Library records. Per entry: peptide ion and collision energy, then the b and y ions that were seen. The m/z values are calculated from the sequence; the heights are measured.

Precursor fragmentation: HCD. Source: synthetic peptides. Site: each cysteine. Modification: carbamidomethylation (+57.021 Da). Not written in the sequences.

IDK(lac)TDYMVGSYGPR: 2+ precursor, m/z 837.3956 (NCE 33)
1560.700 93 (y13)
1445.673 106 (y12)
1245.557 965 (y11)
1182.535 12 (b10)
1144.509 892 (y10)
1029.482 697 (y9)
939.413 20 (b7)
866.419 689 (y8)
808.372 19 (b6)
735.378 650 (y7)
723.340 8 (y12^2+)
673.303 14 (b11^2+)
645.309 47 (b5)
636.310 999 (y6)
579.289 132 (y5)
530.282 55 (b4)
492.257 116 (y4)
429.234 381 (b3)
329.193 171 (y3)
272.172 85 (y2)
229.118 113 (b2)
175.119 100 (y1)

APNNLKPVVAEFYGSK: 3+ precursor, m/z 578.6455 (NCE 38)
1337.746 20 (y12)
1224.662 50 (y11)
1133.631 20 (b11)
1096.567 569 (y10)
999.515 110 (y9)
933.552 40 (b9)
900.446 509 (y8)
834.483 90 (b8)
801.378 889 (y7)
735.415 30 (b7)
730.341 430 (y6)
726.398 30 (y13^2+)
638.362 140 (b6)
612.835 40 (y11^2+)
601.298 739 (y5)
567.319 190 (b11^2+)
548.787 60 (y10^2+)
510.267 290 (b5)
467.279 30 (b9^2+)
454.230 889 (y4)
397.183 250 (b4)
301.153 20 (y5^2+)
291.166 999 (y3)
283.140 230 (b3)
234.145 350 (y2)
169.097 250 (b2)
147.113 340 (y1)

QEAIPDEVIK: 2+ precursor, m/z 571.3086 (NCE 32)
1013.551 30 (y9)
884.509 180 (y8)
813.472 80 (y7)
700.388 999 (y6)
603.335 40 (y5)
488.308 110 (y4)
359.265 60 (y3)
350.697 90 (y6^2+)
329.146 150 (b3)
260.197 120 (y2)
258.108 120 (b2)
147.113 110 (y1)

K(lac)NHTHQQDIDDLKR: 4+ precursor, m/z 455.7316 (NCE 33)
1061.476 48 (b8)
1002.521 55 (y8)
874.463 208 (y7)
818.390 90 (b6)
759.436 145 (y6)
702.811 85 (b11^2+)
690.332 153 (b5)
684.847 64 (y11^2+)
646.352 708 (y5)
645.297 90 (b10^2+)
634.323 28 (y10^2+)
587.784 46 (b9^2+)
553.273 96 (b4)
540.601 29 (y13^3+)
531.325 376 (y4)
531.242 801 (b8^2+)
502.587 42 (y12^3+)
473.728 165 (b7^2+)
456.900 24 (y11^3+)
452.225 100 (b3)
437.735 56 (y7^2+)
416.298 399 (y3)
409.699 158 (b6^2+)
380.222 131 (y6^2+)
354.497 77 (b8^3+)
345.670 68 (b5^2+)
323.680 107 (y5^2+)
315.166 131 (b2)
303.214 969 (y2)
266.166 154 (y4^2+)
208.653 999 (y3^2+)
175.119 563 (y1)